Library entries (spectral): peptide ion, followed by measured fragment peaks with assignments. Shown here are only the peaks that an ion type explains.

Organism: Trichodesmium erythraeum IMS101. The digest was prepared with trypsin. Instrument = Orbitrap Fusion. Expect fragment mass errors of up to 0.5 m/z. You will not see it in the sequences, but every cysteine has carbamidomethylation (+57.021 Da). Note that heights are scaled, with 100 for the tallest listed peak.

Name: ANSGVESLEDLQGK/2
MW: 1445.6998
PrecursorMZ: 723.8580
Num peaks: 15
186.12 37 b2
204.19 53 y2
312.18 34 b4-18
313.15 51 b4-17
332.20 51 y3
445.24 76 y4
560.32 56 y5
689.38 55 y6
802.44 41 y7
887.47 25 b9
889.45 86 y8
890.44 37 y8 isotope
1018.47 100 y9
1019.46 46 y9 isotope
1174.57 27 y11
Probability correct: 99%

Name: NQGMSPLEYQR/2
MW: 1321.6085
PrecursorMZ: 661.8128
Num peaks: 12
175.14 34 y1
215.09 20 a2
243.09 42 b2
500.26 27 b5-18
541.22 18 y9(2+)
577.17 21 y4-18
708.35 20 y5
788.38 19 y6-17
805.41 100 y6
806.47 58 y6 isotope
892.33 38 y7
1080.46 65 y9
Probability correct: 99%

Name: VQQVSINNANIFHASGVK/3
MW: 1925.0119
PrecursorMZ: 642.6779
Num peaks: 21
129.07 24 y1-18
147.14 31 y1
200.15 46 a2
211.10 53 b2-17
228.15 100 b2
339.20 37 b3-17
356.18 62 b3
390.18 36 y4
461.28 32 y5
598.33 69 y6
627.77 25 y12-17(2+) or y12-18(2+)
745.38 98 y7
812.50 40 b15(2+)
858.45 28 y8
955.51 29 y9-17
972.49 49 y9
973.55 38 y9 isotope
1043.50 41 y10
1044.57 30 y10 isotope
1157.64 25 y11
1271.65 26 y12
Probability correct: 99%